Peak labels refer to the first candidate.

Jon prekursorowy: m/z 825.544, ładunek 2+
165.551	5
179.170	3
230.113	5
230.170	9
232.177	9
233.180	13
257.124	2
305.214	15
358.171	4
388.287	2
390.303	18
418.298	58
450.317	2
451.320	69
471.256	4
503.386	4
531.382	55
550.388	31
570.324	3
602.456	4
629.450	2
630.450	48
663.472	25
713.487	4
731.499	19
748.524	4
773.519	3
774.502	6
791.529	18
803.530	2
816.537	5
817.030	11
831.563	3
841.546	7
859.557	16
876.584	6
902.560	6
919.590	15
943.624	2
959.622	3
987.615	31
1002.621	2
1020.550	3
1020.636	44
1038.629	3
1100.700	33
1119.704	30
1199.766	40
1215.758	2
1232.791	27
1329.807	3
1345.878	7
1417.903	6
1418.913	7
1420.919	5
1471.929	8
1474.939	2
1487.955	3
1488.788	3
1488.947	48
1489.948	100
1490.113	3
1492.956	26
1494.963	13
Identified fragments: 451.32 [y1 +K[TMTpro]], 550.39 [y2 +V], 663.47 [y3 +L], 791.53 [y4 +Q], 919.59 [y5 +Q], 1020.64 [y6 +T], 1119.70 [y7 +V], 1232.79 [y8 +L], 418.30 [b1 +[TMTpro]-L], 531.38 [b2 +L], 630.45 [b3 +V], 731.50 [b4 +T], 859.56 [b5 +Q], 987.62 [b6 +Q], 1100.70 [b7 +L], 1199.77 [b8 +V], 773.52 [y4-H2O], 774.50 [y4-NH3], 902.56 [y5-NH3], 1002.62 [y6-H2O], 1215.76 [y8-NH3], 713.49 [b4-H2O], 841.55 [b5-H2O], 390.30 [a1], 503.39 [a2], 602.46 [a3], 831.56 [a5], 959.62 [a6], 816.54 [parent-H2O 2+], 817.03 [parent-NH3 2+], 230.11 [int(TQ)], 257.12 [int(QQ)], 358.17 [int(TQQ)], 471.26 [int(TQQL)], 305.21 [tag ion]
Rank 1: [TMTpro]-LLVTQQLVK[TMTpro]
Probability: 99%
Mods: a TMTpro tag on the N-terminus and a TMTpro tag on K9; Formula: C64[13C]14H138N14[15N]4O19; Theoretical neutral mass: 1649.0737 Da; Backbone bonds with an ion: 8 of 8; From protein: Cullin-associated NEDD8-dissociated protein 1 (Cand1, Q6ZQ38); Location: 540-548; Species: Mus musculus; Observed mass: 1649.073 Da

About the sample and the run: Sample: Mus musculus. The sample: extract: streptavidin-enriched biotinylated proteins; fraction: fraction 11. Cleaved with trypsin. Dissociation method: HCD.